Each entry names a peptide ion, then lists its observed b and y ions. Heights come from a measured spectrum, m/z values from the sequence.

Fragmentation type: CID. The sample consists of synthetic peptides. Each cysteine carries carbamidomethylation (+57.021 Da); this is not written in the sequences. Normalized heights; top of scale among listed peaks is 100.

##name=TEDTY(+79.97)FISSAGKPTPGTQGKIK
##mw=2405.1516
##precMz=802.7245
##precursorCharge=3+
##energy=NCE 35
| Peak m/z | relative abundance | annotation |
| ----- | ----- | ----- |
| 231.098 | 9 | b2 |
| 260.197 | 2 | y2 |
| 346.124 | 17 | b3 |
| 366.224 | 2 | y7++ |
| 388.292 | 1 | y3 |
| 414.751 | 28 | y8++ |
| 445.313 | 6 | y4 |
| 447.172 | 8 | b4 |
| 465.274 | 2 | y9++ |
| 513.801 | 43 | y10++ |
| 573.372 | 4 | y5 |
| 577.848 | 12 | y11++ |
| 606.359 | 30 | y12++ |
| 641.878 | 26 | y13++ |
| 674.420 | 8 | y6 |
| 685.394 | 73 | y14++ |
| 690.202 | 23 | b5 |
| 690.790 | 8 | b12++ |
| 728.910 | 100 | y15++ |
| 731.441 | 9 | y7 |
| 739.316 | 6 | b13++ |
| 785.452 | 71 | y16++ |
| 789.840 | 3 | b14++ |
| 828.494 | 55 | y8 |
| 837.270 | 13 | b6 |
| 838.366 | 6 | b15++ |
| 858.986 | 43 | y17++ |
| 866.877 | 1 | b16++ |
| 917.401 | 2 | b17++ |
| 929.541 | 6 | y9 |
| 950.354 | 18 | b7 |
| 980.501 | 36 | y18++ |
| 981.430 | 60 | b18++ |
| 1009.941 | 7 | b19++ |
| 1026.594 | 74 | y10 |
| 1037.386 | 6 | b8 |
| 1073.988 | 2 | b20++ |
| 1124.418 | 2 | b9 |
| 1130.530 | 9 | b21++ |
| 1153.059 | 3 | y21++ |
| 1154.689 | 3 | y11 |
| 1195.455 | 4 | b10 |
| 1211.711 | 3 | y12 |
| 1252.477 | 4 | b11 |
| 1282.748 | 1 | y13 |
| 1369.780 | 2 | y14 |
| 1380.572 | 8 | b12 |
| 1456.812 | 1 | y15 |
| 1578.672 | 2 | b14 |

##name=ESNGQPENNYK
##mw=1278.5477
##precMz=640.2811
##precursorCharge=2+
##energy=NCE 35
| Peak m/z | relative abundance | annotation |
| ----- | ----- | ----- |
| 310.176 | 3 | y2 |
| 388.146 | 1 | b4 |
| 424.219 | 2 | y3 |
| 516.205 | 12 | b5 |
| 532.244 | 3 | y9++ |
| 538.262 | 5 | y4 |
| 575.760 | 1 | y10++ |
| 613.258 | 2 | b6 |
| 742.300 | 1 | b7 |
| 764.357 | 100 | y6 |
| 892.416 | 2 | y7 |
| 949.437 | 3 | y8 |

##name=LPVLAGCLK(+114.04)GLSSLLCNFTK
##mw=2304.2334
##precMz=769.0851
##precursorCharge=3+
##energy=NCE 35
| Peak m/z | relative abundance | annotation |
| ----- | ----- | ----- |
| 248.160 | 5 | y2 |
| 310.213 | 31 | b3 |
| 391.697 | 3 | y6++ |
| 395.229 | 18 | y3 |
| 423.297 | 18 | b4 |
| 448.239 | 3 | y7++ |
| 491.755 | 3 | y8++ |
| 494.334 | 27 | b5 |
| 509.272 | 17 | y4 |
| 533.807 | 4 | b9++ |
| 535.271 | 5 | y9++ |
| 551.355 | 8 | b6 |
| 562.318 | 5 | b10++ |
| 591.813 | 5 | y10++ |
| 618.860 | 6 | b11++ |
| 620.324 | 12 | y11++ |
| 662.376 | 14 | b12++ |
| 669.302 | 73 | y5 |
| 705.892 | 13 | b13++ |
| 711.386 | 30 | b7 |
| 741.393 | 49 | y12++ |
| 782.387 | 82 | y6 |
| 797.935 | 6 | y13++ |
| 818.976 | 6 | b15++ |
| 824.470 | 27 | b8 |
| 877.950 | 5 | y14++ |
| 895.471 | 34 | y7 |
| 898.992 | 13 | b16++ |
| 906.461 | 100 | y15++ |
| 941.979 | 34 | y16++ |
| 956.013 | 8 | b17++ |
| 982.503 | 53 | y8 |
| 998.521 | 95 | y17++ |
| 1029.547 | 16 | b18++ |
| 1048.056 | 69 | y18++ |
| 1066.608 | 13 | b9 |
| 1069.535 | 62 | y9 |
| 1080.071 | 6 | b19++ |
| 1096.582 | 16 | y19++ |
| 1123.629 | 5 | b10 |
| 1182.619 | 6 | y10 |
| 1236.713 | 4 | b11 |
| 1239.640 | 29 | y11 |
| 1323.745 | 3 | b12 |
| 1481.778 | 1 | y12 |

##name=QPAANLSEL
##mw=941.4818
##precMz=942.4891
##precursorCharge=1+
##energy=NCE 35
| Peak m/z | relative abundance | annotation |
| ----- | ----- | ----- |
| 575.304 | 25 | y5 |
| 595.320 | 50 | b6 |
| 646.341 | 25 | y6 |
| 682.352 | 38 | b7 |
| 717.378 | 25 | y7 |
| 811.394 | 100 | b8 |
| 814.430 | 12 | y8 |

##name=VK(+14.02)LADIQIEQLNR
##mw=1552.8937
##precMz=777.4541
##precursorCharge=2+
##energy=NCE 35
| Peak m/z | relative abundance | annotation |
| ----- | ----- | ----- |
| 242.186 | 2 | b2 |
| 289.162 | 2 | y2 |
| 327.713 | 2 | b6++ |
| 355.270 | 16 | b3 |
| 402.246 | 3 | y3 |
| 426.307 | 6 | b4 |
| 512.805 | 2 | b9++ |
| 530.305 | 20 | y4 |
| 541.334 | 67 | b5 |
| 576.835 | 1 | b10++ |
| 654.419 | 15 | b6 |
| 656.865 | 2 | y11++ |
| 659.347 | 17 | y5 |
| 690.398 | 2 | b12++ |
| 727.920 | 24 | y12++ |
| 772.431 | 5 | y6 |
| 782.477 | 3 | b7 |
| 895.561 | 11 | b8 |
| 900.490 | 32 | y7 |
| 1013.574 | 100 | y8 |
| 1024.604 | 11 | b9 |
| 1128.601 | 28 | y9 |
| 1152.662 | 4 | b10 |
| 1199.638 | 34 | y10 |
| 1265.746 | 4 | b11 |
| 1312.722 | 46 | y11 |
| 1379.789 | 6 | b12 |

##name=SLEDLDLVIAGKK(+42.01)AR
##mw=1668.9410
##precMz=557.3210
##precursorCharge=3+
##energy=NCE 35
| Peak m/z | relative abundance | annotation |
| ----- | ----- | ----- |
| 201.123 | 7 | b2 |
| 330.166 | 2 | b3 |
| 613.385 | 5 | y11++ |
| 670.898 | 21 | y12++ |
| 672.415 | 1 | y6 |
| 735.420 | 100 | y13++ |

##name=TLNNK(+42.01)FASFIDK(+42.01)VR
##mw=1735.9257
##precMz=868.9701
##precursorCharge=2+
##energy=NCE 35
| Peak m/z | relative abundance | annotation |
| ----- | ----- | ----- |
| 274.187 | 5 | y2 |
| 443.225 | 5 | b4 |
| 444.293 | 18 | y3 |
| 559.320 | 51 | y4 |
| 613.330 | 23 | b5 |
| 647.861 | 3 | y10++ |
| 672.404 | 36 | y5 |
| 704.883 | 7 | y11++ |
| 732.380 | 1 | b12++ |
| 760.399 | 11 | b6 |
| 761.904 | 25 | y12++ |
| 818.446 | 1 | y13++ |
| 819.472 | 41 | y6 |
| 831.436 | 11 | b7 |
| 906.504 | 88 | y7 |
| 918.468 | 4 | b8 |
| 977.541 | 83 | y8 |
| 1065.536 | 6 | b9 |
| 1124.610 | 100 | y9 |
| 1178.620 | 12 | b10 |
| 1293.647 | 7 | b11 |
| 1294.715 | 18 | y10 |
| 1408.758 | 11 | y11 |
| 1463.753 | 6 | b12 |
| 1522.801 | 3 | y12 |
| 1562.821 | 14 | b13 |

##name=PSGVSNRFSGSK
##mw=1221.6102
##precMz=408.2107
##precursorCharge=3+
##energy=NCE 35
| Peak m/z | relative abundance | annotation |
| ----- | ----- | ----- |
| 147.113 | 2 | y1 |
| 185.092 | 7 | b2 |
| 242.114 | 1 | b3 |
| 341.182 | 3 | b4 |
| 349.683 | 2 | b7++ |
| 378.198 | 1 | y4 |
| 398.209 | 3 | y7++ |
| 441.725 | 13 | y8++ |
| 491.259 | 2 | y9++ |
| 495.244 | 2 | b10++ |
| 519.770 | 100 | y10++ |
| 525.267 | 3 | y5 |
| 538.760 | 5 | b11++ |
| 563.286 | 98 | y11++ |

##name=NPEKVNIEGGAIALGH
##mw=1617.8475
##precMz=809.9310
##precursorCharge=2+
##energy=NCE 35
| Peak m/z | relative abundance | annotation |
| ----- | ----- | ----- |
| 326.182 | 24 | y3 |
| 341.146 | 14 | b3 |
| 397.219 | 32 | y4 |
| 469.241 | 16 | b4 |
| 491.254 | 2 | b9++ |
| 510.303 | 15 | y5 |
| 519.764 | 2 | b10++ |
| 526.280 | 3 | y11++ |
| 555.283 | 4 | b11++ |
| 568.309 | 48 | b5 |
| 575.814 | 2 | y12++ |
| 581.341 | 7 | y6 |
| 611.825 | 5 | b12++ |
| 638.362 | 23 | y7 |
| 639.862 | 68 | y13++ |
| 647.344 | 11 | b13++ |
| 682.352 | 19 | b6 |
| 695.383 | 86 | y8 |
| 703.886 | 40 | b14++ |
| 732.396 | 6 | b15++ |
| 752.910 | 76 | y15++ |
| 795.436 | 60 | b7 |
| 824.426 | 59 | y9 |
| 924.479 | 37 | b8 |
| 937.510 | 37 | y10 |
| 981.500 | 11 | b9 |
| 1038.521 | 3 | b10 |
| 1051.553 | 100 | y11 |
| 1109.559 | 14 | b11 |
| 1150.621 | 88 | y12 |
| 1222.643 | 28 | b12 |
| 1278.716 | 35 | y13 |
| 1293.680 | 22 | b13 |
| 1406.764 | 37 | b14 |
| 1407.759 | 25 | y14 |
| 1463.785 | 33 | b15 |

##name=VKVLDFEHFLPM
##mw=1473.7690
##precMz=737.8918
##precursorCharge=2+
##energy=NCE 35
| Peak m/z | relative abundance | annotation |
| ----- | ----- | ----- |
| 247.111 | 30 | y2 |
| 360.195 | 3 | y3 |
| 440.323 | 1 | b4 |
| 555.350 | 6 | b5 |
| 558.298 | 3 | b9++ |
| 614.840 | 16 | b10++ |
| 644.323 | 3 | y5 |
| 663.366 | 12 | b11++ |
| 702.419 | 2 | b6 |
| 773.365 | 2 | y6 |
| 831.461 | 3 | b7 |
| 920.433 | 6 | y7 |
| 968.520 | 3 | b8 |
| 1035.460 | 4 | y8 |
| 1115.588 | 7 | b9 |
| 1148.544 | 3 | y9 |
| 1228.672 | 100 | b10 |
| 1247.613 | 5 | y10 |